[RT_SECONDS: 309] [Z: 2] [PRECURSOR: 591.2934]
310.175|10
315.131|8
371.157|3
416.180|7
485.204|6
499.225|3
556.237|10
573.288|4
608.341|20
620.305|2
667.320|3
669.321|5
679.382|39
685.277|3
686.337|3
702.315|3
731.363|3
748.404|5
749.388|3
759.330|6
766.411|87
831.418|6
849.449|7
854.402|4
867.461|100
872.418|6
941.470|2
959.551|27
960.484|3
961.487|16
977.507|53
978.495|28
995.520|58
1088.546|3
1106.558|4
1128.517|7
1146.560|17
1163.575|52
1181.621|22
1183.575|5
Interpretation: GEQTSAQGIYK [near certain]
PTMs: none
Elemental formula: C50H80N14O19
Intensity explained: 72%
Backbone bonds with an ion: 8 of 10
Neutral mass: 1180.572 Da
Order not shown by the fragments: G1-E2, Y10-K11
Matched peaks:
310.175,y2
315.131,b3
416.180,b4
485.204,b5-H2O
556.237,b6-H2O
608.341,y5
679.382,y6
685.277,b7-NH3
702.315,b7
748.404,y7-H2O
749.388,y7-NH3
759.330,b8
766.411,y7
849.449,y8-H2O
854.402,b9-H2O
867.461,y8
872.418,b9
977.507,y9-H2O
978.495,y9-NH3
995.520,y9
1106.558,y10-H2O

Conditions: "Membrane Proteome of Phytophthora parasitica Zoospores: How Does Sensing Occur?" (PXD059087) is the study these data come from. Organism: Phytophthora nicotianae. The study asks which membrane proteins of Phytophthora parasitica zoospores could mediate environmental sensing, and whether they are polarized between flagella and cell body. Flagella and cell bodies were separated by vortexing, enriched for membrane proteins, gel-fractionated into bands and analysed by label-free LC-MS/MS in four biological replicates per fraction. Sample conditions: material: zoospore flagella membrane fraction; time: zoospore stage; medium: V8 liquid medium, then 2% water agar for 7 days, zoospores released in water; extract: membrane-enriched (Mem-PER), SDS-PAGE gel band in-gel tryptic digest. The sample was digested using trypsin. What were the spectra measured on? timsTOF Pro.